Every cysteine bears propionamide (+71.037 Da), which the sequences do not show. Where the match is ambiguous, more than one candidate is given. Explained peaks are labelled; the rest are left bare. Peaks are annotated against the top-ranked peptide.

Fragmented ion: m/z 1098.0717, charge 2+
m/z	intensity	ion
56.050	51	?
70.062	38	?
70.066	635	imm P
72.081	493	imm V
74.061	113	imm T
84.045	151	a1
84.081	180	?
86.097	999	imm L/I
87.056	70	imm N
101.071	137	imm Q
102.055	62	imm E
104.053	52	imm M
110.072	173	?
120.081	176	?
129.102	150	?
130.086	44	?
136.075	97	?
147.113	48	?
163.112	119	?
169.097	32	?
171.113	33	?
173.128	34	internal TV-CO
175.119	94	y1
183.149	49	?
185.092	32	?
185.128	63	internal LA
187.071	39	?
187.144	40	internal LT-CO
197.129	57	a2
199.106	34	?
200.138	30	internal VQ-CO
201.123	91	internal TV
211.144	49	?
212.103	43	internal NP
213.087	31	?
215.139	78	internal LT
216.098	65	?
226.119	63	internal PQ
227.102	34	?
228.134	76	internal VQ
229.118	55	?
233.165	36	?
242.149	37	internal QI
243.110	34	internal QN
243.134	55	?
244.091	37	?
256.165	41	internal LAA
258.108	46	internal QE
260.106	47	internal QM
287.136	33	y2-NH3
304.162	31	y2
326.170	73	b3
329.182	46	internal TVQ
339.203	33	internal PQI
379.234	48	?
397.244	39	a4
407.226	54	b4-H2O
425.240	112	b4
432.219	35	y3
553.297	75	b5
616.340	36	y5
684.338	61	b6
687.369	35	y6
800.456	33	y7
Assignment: [Gln->pyro-Glu]-QLTVQMMQNPQILAALQER
P(correct): 0.99
Chemical formula: C94H159N27O29S2; Monoisotopic mass: 2194.1238 Da; Precursor mass error: +2.3 ppm; Intensity explained: 72%; Source protein: Nucleosome assembly protein 1-like 1 (NAP1L1, P55209); Position in protein: 37-55; Organism: Homo sapiens; Neutral mass: 2194.129 Da; Stretches of unproven order: Q1-T3, M7-I12, A15-L16

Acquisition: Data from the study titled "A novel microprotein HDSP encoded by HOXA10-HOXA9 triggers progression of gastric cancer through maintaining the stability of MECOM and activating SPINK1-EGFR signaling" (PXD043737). The sample derives from Homo sapiens. The digest was prepared with trypsin. Fragmentation: HCD; instrument: Q Exactive HF.